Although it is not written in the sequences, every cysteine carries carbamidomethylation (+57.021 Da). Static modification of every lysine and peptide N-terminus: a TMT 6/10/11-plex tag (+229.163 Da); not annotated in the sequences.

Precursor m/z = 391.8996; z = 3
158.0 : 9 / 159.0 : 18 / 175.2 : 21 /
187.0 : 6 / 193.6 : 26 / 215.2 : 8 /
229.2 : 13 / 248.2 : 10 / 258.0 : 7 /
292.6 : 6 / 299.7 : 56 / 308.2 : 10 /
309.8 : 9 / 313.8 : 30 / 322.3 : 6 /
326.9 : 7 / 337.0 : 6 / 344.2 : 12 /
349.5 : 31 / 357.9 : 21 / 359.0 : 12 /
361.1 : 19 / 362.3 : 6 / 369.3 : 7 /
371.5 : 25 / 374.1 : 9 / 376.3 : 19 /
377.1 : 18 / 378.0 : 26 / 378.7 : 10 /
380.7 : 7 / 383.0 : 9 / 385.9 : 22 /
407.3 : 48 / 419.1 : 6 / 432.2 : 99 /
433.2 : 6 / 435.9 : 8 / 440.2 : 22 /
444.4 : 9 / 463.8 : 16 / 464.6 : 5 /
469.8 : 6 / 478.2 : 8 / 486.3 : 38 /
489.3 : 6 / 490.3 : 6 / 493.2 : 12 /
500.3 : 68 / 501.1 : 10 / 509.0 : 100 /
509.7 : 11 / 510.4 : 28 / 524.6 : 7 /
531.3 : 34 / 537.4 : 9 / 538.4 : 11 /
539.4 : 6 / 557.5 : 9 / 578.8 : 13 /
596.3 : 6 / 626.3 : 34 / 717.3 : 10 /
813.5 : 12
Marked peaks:
y3+ 432.2
b6++ 500.3
b5++ 407.3
b3-NH3+ 626.3
y4+ 531.3
b1++ 193.6
b2-NH3+ 440.2
y1+ 175.2
y2+ 361.1
imm(W) 159.0
b2++ 229.2
b5+ 813.5
y2-NH3+ 344.2
y5+ 717.3
b3++ 322.3
y3+ 13C 433.2
Top candidate: RAWVAWR [near certain, 99%]
Molecular formula: C53[13C]4H85N16[15N]O10
Calculated mass: 1172.6770 Da
Error: -0.0 ppm
Share of listed intensity explained: 38%
Backbone bonds with an ion: 6 of 6
Species: Homo sapiens
Precursor neutral mass: 1172.677 Da
Peptide ends: one end was not made by the enzyme
Order not shown by the fragments: none

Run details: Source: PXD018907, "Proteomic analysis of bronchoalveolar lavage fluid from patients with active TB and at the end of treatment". The biological material was derived from Homo sapiens. The sample: material: bronchoalveolar lavage fluid supernatant; mixed groups: active TB pretreatment and end of treatment in one TMT set; extract: albumin and IgG depleted, C18 StageTip fractionated peptides; fraction: fraction 8. Digestion enzyme: trypsin. Fragmentation by CID; spectra measured on Orbitrap Fusion Lumos. Fragment masses are of low resolution, good to about 0.5 m/z.